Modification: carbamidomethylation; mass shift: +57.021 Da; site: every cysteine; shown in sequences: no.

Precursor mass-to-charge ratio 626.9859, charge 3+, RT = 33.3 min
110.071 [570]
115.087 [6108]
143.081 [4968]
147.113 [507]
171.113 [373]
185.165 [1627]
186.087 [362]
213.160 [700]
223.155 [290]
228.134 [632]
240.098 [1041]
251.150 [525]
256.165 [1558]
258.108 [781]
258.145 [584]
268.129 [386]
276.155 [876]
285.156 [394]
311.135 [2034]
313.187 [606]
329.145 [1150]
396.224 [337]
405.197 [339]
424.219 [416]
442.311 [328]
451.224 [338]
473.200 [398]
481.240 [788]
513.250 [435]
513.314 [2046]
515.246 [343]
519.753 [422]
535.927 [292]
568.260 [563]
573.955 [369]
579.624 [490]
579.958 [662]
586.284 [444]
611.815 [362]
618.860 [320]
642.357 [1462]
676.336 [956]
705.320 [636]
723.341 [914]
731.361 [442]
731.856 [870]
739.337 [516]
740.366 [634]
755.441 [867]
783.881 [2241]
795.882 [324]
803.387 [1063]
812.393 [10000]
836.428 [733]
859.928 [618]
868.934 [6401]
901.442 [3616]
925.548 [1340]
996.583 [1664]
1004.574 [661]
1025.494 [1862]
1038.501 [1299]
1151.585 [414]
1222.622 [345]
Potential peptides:
- (carb)-VLGSQEALHPVHYEEK (prob. 0.99)
Modifications: carbamylation on the N-terminus
Formula: C83H127N23O27
Precursor error: +4.6 ppm
Cleavages seen: 14 of 15
From protein: Amine oxidase [flavin-containing] A (MAOA, P21397)
Residues: 380-395
Annotation:
| m/z | ion |
|---|---|
| 812.393 | y14(2+) |
| 868.934 | y15(2+) |
| 115.087 | a1 |
| 143.081 | b1 |
| 901.442 | y7 |
| 783.881 | y13(2+) |
| 256.165 | b2 |
| 1038.501 | y8 |
| 803.387 | y14-H2O(2+) |
| 676.336 | y11(2+) |
| 276.155 | y2 |
| 731.856 | y12-NH3(2+) |
| 481.240 | b9-NH3(2+) |
| 579.958 | y15(3+) isotope |
| 705.320 | y5 |
| 740.366 | y12(2+) |
| 859.928 | y15-H2O(2+) |
| 313.187 | b3 |
| 258.145 | y2-H2O |
| 110.071 | Imm-H |
| 568.260 | y4 |
| 251.150 | LH internal |
| 147.113 | y1 |
| 579.624 | y15(3+) |
| 731.361 | y12-H2O(2+) |
| 519.753 | y8(2+) |
| 1151.585 | y9 |
| 171.113 | LG internal |
| 611.815 | y10(2+) |
| 1222.622 | y10 |
| 405.197 | y3 |
| 451.224 | y7(2+) |
| 223.155 | LH-CO internal |
Probably co-isolated: EQALGLEPALGR (2+), giving b2 258.108, b3 329.145, y5 513.314, y6 642.357, y7 755.441, y9 925.548, y10 996.583

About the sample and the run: Sample organism: Homo sapiens. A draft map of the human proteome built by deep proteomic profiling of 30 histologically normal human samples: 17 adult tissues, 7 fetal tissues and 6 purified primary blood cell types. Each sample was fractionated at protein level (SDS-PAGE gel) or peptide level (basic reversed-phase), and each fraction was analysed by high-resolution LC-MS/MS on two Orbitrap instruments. Recorded for this sample: clinical group: histologically normal; time: adult; material: heart; extract: basic reversed-phase peptide fractionation; method: basic reversed-phase fractionation, LTQ Orbitrap Velos; fraction: 01. Protein cleavage by trypsin. The fragmentation method was HCD.